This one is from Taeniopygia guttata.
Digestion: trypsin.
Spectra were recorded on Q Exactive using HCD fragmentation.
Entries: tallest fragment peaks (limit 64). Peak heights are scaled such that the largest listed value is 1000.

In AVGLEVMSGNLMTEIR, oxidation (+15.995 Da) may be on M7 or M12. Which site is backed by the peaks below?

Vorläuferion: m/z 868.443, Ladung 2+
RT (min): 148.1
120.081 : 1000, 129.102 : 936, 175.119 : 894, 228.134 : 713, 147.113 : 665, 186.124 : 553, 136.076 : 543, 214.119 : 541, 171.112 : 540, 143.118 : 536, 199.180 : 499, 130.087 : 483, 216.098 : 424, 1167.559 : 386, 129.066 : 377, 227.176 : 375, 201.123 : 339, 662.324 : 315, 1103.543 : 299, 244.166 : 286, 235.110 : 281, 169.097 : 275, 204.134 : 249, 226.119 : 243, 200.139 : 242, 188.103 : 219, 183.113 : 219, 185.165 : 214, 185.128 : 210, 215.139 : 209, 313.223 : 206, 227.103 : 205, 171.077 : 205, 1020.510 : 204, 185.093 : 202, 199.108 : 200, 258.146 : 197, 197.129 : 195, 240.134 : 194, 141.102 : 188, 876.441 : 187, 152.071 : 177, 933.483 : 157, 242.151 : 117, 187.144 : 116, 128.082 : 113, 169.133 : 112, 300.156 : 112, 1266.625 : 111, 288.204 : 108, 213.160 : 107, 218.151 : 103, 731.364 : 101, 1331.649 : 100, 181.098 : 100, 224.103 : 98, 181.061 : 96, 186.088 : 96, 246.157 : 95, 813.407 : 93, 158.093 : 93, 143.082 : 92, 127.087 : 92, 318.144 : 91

M7 carries the modification: AVGLEVM[+15.9949]SGNLMTEIR. For y8+ at 933.483 and y9+ at 1020.510, M7 gives a match and placement on M12 gives none.

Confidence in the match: 0.99
Fragment matches: y1+ 175.12, y2+ 288.20, y8+ 933.48, y9+ 1020.51, y10+ 1167.56, y11+ 1266.63, b2+ 171.11, b3+ 228.13, y1-NH3+ 158.09, a2+ 143.12, a3+ 200.14, int GLE 300.16